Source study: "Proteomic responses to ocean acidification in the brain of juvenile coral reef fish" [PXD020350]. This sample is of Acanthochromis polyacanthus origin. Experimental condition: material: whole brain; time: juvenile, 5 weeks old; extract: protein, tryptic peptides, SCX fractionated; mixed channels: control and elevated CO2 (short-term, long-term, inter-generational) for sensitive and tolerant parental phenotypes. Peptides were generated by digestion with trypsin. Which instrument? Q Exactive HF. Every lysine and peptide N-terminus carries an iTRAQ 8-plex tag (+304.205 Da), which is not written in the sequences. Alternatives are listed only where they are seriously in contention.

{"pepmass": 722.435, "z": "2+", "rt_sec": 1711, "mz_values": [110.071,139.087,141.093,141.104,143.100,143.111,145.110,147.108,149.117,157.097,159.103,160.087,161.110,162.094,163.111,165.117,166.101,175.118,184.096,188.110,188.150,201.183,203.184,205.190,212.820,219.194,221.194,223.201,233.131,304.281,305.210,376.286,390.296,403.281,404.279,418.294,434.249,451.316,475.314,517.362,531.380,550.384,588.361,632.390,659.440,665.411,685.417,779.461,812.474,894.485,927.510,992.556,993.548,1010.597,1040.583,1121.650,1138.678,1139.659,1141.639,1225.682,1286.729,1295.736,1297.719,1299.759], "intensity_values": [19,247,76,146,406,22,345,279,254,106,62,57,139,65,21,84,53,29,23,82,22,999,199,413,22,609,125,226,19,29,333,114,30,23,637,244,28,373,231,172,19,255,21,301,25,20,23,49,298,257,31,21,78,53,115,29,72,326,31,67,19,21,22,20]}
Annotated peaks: 451.316: y(1), 550.384: y(2), 665.411: y(3), 812.474: y(4), 927.510: y(5), 1040.583: y(6), 404.279: b(1), 517.362: b(2), 632.390: b(3), 779.461: b(4), 894.485: b(5), 993.548: b(6), 376.286: a(1), 305.210: whole tag
First choice: VLDFDVK
Chance of being right: 99%
Modifications: only the fixed ones
Monoisotopic mass: 1442.8594 Da
Cleavages seen: 6 of 6
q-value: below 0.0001
Order not shown by the fragments: none